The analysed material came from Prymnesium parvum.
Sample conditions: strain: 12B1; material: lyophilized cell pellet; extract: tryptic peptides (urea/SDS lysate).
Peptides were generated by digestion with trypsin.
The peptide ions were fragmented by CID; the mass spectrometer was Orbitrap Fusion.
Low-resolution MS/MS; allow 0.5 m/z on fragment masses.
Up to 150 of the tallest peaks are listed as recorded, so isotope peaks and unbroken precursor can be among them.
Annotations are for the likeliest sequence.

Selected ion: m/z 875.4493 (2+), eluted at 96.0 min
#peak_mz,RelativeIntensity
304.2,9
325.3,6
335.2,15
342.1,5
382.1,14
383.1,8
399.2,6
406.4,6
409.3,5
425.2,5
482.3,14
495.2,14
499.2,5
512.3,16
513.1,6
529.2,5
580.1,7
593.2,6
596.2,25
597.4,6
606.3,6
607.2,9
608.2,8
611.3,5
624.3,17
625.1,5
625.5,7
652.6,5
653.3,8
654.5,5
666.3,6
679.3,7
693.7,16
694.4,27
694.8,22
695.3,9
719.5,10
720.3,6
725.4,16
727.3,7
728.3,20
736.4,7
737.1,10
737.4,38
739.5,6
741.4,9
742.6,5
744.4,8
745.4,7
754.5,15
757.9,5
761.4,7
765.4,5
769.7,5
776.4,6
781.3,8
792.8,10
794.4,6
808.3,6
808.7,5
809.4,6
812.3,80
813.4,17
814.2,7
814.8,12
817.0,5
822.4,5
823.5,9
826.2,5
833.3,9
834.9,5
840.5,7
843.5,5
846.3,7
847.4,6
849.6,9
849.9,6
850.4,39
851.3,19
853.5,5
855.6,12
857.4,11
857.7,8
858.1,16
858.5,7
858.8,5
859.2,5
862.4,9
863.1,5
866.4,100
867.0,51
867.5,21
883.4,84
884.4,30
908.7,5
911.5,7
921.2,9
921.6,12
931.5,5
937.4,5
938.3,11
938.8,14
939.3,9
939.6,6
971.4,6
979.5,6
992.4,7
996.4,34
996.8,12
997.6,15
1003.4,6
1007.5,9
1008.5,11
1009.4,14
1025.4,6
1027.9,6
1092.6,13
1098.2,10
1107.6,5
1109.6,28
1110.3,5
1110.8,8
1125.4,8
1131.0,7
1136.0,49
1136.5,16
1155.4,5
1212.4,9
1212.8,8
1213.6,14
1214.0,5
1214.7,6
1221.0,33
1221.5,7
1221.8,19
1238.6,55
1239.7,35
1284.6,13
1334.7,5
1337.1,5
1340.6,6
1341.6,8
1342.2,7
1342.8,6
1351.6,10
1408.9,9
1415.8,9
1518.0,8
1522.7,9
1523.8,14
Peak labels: 335.2 [y_3 +TSK]; 482.3 [y_4 +F]; 596.2 [y_5 +N]; 725.4 [y_6 +E]; 812.3 [y_7 +S]; 883.4 [y_8 +A]; 996.4 [y_9 +I]; 1109.6 [y_10 +L]; 1238.6 [y_11 +E]; 1351.6 [y_12 +I]; 1408.9 [y_13 +G]; 1522.7 [y_14 +N]; 342.1 [b_3 +QVN]; 399.2 [b_4 +G]; 512.3 [b_5 +I]; 754.5 [b_7 +EL]; 1025.4 [b_10 +IAS]; 1415.8 [b_13 +ENF]; 794.4 [y_7-H2O]; 979.5 [y_9-NH3]; 1092.6 [y_10-NH3]; 1334.7 [y_12-NH3]; 382.1 [b_4-NH3]; 495.2 [b_5-NH3]; 624.3 [b_6-NH3]; 736.4 [b_7-H2O]; 737.4 [b_7-NH3]; 849.6 [b_8-H2O]; 850.4 [b_8-NH3]; 1007.5 [b_10-H2O]; 1008.5 [b_10-NH3]; 1136.5 [b_11-H2O]; 866.4 [precursor-H2O++]; 513.1 [b_5 M+1]; 625.1 [b_6-NH3 M+1]; 813.4 [y_7 M+1]; 851.3 [b_8-NH3 M+1]; 884.4 [y_8 M+1]; 1239.7 [y_11 M+1]
Peptide matches:
1. QVNGIELIASENFTSK, almost certain
Mods: none
Mass error: -6.0 ppm
Cleavages seen: 12 of 15
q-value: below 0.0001
Protein's organism: Prymnesium parvum
Stretches of unproven order: Q1-V2, T14-K16